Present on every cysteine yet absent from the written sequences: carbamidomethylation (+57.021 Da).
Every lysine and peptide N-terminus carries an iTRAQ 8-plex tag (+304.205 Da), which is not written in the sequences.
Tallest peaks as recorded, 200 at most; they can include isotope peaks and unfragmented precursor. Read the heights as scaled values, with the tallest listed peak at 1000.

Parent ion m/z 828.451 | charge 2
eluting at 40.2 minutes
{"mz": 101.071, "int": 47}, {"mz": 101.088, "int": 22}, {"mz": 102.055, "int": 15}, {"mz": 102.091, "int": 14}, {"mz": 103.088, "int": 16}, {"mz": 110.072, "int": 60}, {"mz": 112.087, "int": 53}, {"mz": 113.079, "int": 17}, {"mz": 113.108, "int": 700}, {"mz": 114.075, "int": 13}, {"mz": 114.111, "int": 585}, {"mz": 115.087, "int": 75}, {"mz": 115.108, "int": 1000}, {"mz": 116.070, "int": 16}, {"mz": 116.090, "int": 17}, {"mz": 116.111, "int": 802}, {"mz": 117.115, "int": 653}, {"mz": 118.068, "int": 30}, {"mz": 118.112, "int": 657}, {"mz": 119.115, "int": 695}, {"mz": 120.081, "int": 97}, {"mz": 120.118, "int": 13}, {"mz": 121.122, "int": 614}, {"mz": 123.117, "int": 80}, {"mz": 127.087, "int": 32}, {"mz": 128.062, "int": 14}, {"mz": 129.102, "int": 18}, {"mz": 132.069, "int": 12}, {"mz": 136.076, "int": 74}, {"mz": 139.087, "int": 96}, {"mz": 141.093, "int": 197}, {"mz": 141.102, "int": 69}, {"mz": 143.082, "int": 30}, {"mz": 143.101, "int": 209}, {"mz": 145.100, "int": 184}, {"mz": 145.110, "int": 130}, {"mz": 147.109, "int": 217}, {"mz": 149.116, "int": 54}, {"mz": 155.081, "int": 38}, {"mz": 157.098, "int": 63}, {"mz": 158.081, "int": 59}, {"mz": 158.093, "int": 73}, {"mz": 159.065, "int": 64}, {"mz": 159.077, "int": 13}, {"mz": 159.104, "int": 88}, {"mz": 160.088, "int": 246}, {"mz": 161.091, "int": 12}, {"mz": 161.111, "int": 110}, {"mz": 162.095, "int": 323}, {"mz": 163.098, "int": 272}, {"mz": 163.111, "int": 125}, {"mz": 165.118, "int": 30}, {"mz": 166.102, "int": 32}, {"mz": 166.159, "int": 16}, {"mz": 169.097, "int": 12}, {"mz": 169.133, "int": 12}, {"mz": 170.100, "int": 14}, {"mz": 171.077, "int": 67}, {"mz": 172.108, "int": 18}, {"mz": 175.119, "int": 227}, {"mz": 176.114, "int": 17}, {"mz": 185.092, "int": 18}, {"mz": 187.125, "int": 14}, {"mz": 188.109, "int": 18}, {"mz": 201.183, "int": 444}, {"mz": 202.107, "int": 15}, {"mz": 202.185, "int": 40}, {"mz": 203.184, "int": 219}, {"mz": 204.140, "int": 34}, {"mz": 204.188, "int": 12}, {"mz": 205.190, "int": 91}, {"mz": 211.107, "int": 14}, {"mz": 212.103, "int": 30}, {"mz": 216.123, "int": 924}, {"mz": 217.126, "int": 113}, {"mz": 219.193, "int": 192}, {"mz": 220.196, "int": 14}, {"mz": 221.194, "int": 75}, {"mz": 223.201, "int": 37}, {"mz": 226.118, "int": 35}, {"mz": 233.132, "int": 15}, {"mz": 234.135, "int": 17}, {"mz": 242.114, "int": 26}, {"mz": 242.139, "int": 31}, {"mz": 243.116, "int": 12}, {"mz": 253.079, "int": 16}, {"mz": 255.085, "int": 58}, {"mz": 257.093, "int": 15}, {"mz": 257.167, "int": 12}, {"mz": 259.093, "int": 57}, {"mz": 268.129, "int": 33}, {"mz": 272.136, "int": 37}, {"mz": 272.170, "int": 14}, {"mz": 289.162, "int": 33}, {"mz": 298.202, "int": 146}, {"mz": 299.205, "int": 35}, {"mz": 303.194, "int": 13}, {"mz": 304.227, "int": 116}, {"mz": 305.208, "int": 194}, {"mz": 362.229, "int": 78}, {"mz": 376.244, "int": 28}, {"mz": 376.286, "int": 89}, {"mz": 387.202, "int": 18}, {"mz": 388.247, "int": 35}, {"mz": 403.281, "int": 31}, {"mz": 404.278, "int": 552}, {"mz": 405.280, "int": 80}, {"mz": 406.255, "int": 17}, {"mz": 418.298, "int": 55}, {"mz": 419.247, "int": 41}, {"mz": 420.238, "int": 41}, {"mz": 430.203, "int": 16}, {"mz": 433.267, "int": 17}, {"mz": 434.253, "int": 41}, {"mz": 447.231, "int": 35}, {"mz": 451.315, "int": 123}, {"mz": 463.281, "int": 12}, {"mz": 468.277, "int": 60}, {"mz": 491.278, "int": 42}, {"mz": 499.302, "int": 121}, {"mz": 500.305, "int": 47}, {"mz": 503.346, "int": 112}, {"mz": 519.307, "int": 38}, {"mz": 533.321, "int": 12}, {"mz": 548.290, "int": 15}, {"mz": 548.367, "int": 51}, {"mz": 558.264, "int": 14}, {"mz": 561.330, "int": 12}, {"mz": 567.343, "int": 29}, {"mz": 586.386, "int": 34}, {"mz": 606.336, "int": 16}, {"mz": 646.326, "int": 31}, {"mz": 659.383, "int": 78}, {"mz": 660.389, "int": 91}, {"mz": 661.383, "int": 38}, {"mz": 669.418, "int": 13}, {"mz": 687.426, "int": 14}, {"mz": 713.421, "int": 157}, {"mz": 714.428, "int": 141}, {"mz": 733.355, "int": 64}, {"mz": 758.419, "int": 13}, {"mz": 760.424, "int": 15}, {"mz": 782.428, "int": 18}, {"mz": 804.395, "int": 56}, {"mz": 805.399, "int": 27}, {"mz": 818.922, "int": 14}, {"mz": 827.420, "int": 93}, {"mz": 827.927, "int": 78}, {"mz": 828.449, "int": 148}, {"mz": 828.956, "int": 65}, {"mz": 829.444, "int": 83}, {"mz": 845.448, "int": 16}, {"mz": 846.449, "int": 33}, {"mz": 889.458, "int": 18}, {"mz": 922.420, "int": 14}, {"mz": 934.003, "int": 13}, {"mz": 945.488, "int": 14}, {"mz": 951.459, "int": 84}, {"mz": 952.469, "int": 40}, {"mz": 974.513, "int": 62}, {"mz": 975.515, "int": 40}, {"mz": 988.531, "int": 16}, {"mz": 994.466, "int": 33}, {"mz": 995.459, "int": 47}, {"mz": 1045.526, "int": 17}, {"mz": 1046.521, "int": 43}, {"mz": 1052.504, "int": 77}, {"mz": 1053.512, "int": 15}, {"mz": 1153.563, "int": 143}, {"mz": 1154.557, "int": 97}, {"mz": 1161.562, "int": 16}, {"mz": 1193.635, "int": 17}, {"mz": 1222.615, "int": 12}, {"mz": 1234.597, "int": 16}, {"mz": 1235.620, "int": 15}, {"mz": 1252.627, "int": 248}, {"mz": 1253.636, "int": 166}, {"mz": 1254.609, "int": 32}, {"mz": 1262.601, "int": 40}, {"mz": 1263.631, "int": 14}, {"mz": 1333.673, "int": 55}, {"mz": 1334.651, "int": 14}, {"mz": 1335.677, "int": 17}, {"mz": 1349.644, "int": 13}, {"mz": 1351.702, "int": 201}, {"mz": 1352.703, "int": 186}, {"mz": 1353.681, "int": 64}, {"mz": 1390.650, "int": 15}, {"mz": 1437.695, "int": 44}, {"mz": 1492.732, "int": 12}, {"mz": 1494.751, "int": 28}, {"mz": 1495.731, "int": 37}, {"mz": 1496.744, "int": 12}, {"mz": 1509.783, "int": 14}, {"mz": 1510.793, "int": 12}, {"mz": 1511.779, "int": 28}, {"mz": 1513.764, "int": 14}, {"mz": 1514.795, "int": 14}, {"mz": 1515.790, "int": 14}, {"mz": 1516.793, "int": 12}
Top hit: VVTTFASAQGTGGR (prob. 99%)
Modified residues: only the fixed ones
Formula: C64[13C]7H118N21[15N]O23
Calculated monoisotopic mass: 1654.8945 Da
Bond coverage: 10 of 13
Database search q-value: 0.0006
From protein: Protein 4.2 (EPB42, P16452)
Location: 288-301
Observed mass: 1654.887 Da
Ion assignments: 115.11 = reporter ion, 116.11 = reporter ion, 113.11 = reporter ion, 119.12 = reporter ion, 118.11 = reporter ion, 117.12 = reporter ion, 121.12 = reporter ion, 114.11 = reporter ion, 404.28 = b1, 1252.63 = y13, 175.12 = y1, 1253.64 = y13 isotope, 828.45 = prec++, 1153.56 = y12, 503.35 = b2, 1154.56 = y12 isotope, 376.29 = a1, 951.46 = y10, 405.28 = b1 isotope, 1052.50 = y11, 158.09 = y1-NH3, 828.96 = prec++ isotope, 733.36 = y8, 804.40 = y9, 112.09 = imm. R-NH3, 101.07 = imm. Q, 952.47 = y10 isotope, 272.14 = y3-NH3, 447.23 = y5, 586.39 = b3-H2O, 289.16 = y3, 646.33 = y7, 805.40 = y9 isotope, 430.20 = y5-NH3, 1053.51 = y11 isotope, 558.26 = y6-NH3, 687.43 = b4-H2O, 120.12 = reporter ion

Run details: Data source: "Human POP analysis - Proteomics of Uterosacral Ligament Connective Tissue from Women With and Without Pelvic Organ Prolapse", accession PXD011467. The sample was prepared from Homo sapiens. The sample: material: uterosacral ligament connective tissue. The enzyme used for digestion was trypsin. Measured on Q Exactive.